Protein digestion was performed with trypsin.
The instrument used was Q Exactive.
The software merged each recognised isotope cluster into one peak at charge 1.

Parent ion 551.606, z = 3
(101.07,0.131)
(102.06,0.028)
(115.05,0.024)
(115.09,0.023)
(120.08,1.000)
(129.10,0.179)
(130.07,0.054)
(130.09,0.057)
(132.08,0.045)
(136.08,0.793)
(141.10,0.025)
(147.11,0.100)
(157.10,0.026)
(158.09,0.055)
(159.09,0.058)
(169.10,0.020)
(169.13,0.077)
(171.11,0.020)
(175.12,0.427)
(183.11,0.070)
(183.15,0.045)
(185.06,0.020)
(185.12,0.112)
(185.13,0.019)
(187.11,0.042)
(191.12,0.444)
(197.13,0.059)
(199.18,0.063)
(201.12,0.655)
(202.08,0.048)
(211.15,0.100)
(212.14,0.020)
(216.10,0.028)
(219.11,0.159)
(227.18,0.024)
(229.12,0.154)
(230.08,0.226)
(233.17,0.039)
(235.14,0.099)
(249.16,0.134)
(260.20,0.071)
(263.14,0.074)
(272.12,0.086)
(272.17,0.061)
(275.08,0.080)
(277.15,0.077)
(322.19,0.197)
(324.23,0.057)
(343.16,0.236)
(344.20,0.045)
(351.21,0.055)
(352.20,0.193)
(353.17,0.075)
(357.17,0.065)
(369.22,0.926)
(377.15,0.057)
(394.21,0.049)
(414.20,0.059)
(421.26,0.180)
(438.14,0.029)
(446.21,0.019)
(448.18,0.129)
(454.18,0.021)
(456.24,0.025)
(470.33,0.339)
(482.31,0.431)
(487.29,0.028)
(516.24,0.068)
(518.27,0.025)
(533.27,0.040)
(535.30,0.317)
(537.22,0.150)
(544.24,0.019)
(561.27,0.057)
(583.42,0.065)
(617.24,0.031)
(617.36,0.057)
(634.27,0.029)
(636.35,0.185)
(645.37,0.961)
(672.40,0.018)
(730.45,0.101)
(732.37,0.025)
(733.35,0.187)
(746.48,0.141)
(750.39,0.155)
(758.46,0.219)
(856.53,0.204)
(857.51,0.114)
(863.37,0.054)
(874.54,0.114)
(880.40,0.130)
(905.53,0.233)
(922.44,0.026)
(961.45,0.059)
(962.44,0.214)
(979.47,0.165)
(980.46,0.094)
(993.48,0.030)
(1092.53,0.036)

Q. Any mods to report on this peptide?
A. None to report.

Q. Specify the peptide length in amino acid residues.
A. 15 residues in total.

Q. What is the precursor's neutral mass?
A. The m/z less the proton mass (1.00728), all multiplied by 3, is 1651.796 Da.

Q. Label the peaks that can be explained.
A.
ion	m/z
y(1)	175.12
y(2)	322.19
y(3)	421.26
y(4)	535.30
y(5)	636.35
y(6)	750.39
y(8)	922.44
y(9)	979.47
y(10)	1092.53
b(2)	219.11
b(4)	448.18
b(5)	561.27
y(1)-NH3	158.09
y(4)-NH3	518.27
y(6)-H2O	732.37
y(9)-H2O	961.45
y(9)-NH3	962.44
b(5)-NH3	544.24
a(2)	191.12
a(5)	533.27
int. GGD	230.08
int. NDL	343.16
int. FND	377.15
int. NDLL	456.24
immonium F	120.08

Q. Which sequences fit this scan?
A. AFNDLLGGDNTNVFR (prob. 99%)

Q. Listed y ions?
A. y1, y2, y3, y4, y5, y6, y8, y9 and y10.

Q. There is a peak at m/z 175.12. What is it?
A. m/z 175.12 is labelled y(1), which refers to the last residue (R), charge 1+.

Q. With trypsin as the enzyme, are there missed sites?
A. Count: 0.